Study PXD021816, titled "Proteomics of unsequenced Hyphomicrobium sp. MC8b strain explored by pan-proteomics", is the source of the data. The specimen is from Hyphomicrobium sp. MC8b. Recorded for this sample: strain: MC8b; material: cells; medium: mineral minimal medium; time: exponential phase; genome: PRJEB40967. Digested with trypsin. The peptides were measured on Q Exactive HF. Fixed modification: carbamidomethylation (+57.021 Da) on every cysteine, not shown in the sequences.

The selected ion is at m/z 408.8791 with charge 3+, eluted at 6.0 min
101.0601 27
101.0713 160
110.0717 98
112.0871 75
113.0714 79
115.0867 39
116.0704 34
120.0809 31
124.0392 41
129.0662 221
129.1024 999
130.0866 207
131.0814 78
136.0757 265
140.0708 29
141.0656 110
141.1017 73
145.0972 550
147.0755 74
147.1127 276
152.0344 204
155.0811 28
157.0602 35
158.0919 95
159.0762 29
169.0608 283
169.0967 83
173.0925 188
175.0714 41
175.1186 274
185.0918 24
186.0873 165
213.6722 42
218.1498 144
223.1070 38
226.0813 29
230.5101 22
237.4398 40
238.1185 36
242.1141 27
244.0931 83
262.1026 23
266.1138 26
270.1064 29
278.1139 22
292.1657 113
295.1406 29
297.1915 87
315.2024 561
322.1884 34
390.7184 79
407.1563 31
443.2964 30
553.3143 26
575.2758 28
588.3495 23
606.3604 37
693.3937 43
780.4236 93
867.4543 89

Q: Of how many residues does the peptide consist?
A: The peptide has 12 residues.

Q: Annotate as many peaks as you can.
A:
y1: 147.1127
y2: 218.1498
y3: 315.2024
y4: 443.2964
y5: 606.3604
y6: 693.3937
y7: 780.4236
y7++: 390.7184
y8: 867.4543
b2: 186.0873
y1-H2O: 129.1024
y1-NH3: 130.0866
y3-H2O: 297.1915
b2-NH3: 169.0608
b3-NH3: 270.1064
a2: 158.0919
int. SSS-H2O: 244.0931
int. SSS: 262.1026
Imm-Q: 101.0713
Imm-Y: 136.0757

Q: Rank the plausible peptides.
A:
1. GQTASSSYKPAK [99%]

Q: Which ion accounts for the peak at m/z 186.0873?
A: Ion: b2. m/z: 186.0873. Corresponds to the first 2 residues (GQ), charge 1+.

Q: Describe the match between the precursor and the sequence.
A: The computed m/z is 408.8788; the error is therefore +0.7 ppm.

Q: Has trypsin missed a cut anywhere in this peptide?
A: No.

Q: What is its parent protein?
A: Elongation factor P (efp, A0A1I7NWB9, Hyphomicrobium facile), residues 153 to 164; number of other genes with the same peptide: 1.